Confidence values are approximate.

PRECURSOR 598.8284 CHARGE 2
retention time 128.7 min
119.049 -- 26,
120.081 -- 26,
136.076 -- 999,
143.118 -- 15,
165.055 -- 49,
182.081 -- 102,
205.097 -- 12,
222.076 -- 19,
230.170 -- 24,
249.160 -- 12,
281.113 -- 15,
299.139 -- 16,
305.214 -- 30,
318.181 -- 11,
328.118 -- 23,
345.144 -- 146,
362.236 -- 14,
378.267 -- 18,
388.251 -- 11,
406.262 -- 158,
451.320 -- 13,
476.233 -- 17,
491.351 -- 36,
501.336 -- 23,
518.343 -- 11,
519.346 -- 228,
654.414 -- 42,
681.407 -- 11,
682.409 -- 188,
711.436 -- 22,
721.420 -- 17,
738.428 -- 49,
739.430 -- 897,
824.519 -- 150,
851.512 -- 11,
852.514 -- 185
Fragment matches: 136.076 = Imm-Y | 739.430 = b4+ | 519.346 = b2+ | 682.409 = b3+ | 852.514 = b5+ | 406.262 = b1+ | 824.519 = a5+ | 345.144 = y2+ | 182.081 = y1+ | 654.414 = a3+ | 491.351 = a2+ | 305.214 = intact tag | 501.336 = b2-H2O+ | 711.436 = a4+ | 378.267 = a1+ | 721.420 = b4-H2O+
Call: (tmtpro)-TLYGIYY [99%]
Modified residues: a TMTpro tag on the N-terminus
Molecular formula: C53[13C]7H86N8[15N]2O15
Theoretical neutral mass: 1195.6450 Da
Error: -2.3 ppm
Share of listed intensity explained: 89%
Bond coverage: 6 of 6
Protein match: Colipase (Clps, Q9CQC2)
Location: 71-77
Taxon: Mus musculus
Termini: one end was not made by the enzyme

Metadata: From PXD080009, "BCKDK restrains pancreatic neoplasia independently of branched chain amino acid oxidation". The origin of the sample is Mus musculus. Pancreas ground under liquid nitrogen, lysed with SDC, S-trap tryptic digestion, TMTpro 16-plex labelling, Fe-NTA phosphopeptide enrichment, nanoLC Orbitrap Fusion Lumos with FAIMS, DDA hrMS2. Sample details: material: pancreas tissue; extract: phosphopeptide enrichment (Fe-NTA). enzyme=trypsin. The measurements used Orbitrap Fusion Lumos as the mass spectrometer and HCD for fragmentation.